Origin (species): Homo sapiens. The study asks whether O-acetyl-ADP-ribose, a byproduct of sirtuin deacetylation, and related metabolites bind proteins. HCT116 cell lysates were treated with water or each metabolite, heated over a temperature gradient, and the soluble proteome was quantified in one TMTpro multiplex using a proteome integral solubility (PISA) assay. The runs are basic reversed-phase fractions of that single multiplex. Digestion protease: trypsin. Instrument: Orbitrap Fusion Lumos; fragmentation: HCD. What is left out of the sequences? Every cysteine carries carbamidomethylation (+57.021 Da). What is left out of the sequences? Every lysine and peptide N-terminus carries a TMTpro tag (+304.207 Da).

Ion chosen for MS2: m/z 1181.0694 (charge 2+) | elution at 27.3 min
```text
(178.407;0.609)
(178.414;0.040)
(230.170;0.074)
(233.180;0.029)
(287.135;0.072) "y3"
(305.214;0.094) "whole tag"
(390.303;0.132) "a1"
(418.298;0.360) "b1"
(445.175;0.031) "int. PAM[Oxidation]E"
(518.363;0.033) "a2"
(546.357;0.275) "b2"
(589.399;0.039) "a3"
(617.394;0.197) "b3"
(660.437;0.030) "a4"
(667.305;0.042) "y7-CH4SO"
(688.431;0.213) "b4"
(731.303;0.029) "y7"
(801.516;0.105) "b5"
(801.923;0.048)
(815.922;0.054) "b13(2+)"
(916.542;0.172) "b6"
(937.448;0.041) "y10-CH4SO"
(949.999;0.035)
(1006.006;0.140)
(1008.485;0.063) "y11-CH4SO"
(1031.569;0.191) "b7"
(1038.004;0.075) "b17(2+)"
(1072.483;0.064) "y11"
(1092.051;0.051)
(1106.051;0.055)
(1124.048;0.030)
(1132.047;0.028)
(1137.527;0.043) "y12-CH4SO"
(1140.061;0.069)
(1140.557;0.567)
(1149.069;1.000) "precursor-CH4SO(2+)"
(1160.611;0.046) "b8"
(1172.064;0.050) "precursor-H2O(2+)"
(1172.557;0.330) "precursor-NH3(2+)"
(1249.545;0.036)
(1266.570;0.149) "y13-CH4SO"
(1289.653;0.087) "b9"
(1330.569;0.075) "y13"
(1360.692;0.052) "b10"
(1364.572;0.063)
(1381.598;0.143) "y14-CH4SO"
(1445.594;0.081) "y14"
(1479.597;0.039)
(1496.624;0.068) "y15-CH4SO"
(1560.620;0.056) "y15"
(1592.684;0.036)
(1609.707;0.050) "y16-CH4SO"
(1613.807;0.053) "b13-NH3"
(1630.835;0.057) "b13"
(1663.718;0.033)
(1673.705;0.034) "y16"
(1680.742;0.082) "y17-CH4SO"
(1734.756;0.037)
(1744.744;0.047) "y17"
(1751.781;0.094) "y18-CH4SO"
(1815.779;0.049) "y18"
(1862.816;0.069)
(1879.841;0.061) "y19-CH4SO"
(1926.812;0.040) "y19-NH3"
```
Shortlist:
- LQAALDDEEAGGRPAM[Oxidation]EPGN 0.99
Modified residues: oxidation on M16; Chemical formula: C91[13C]7H158N26[15N]2O37S; Explained intensity: 71%; Protein's organism: Homo sapiens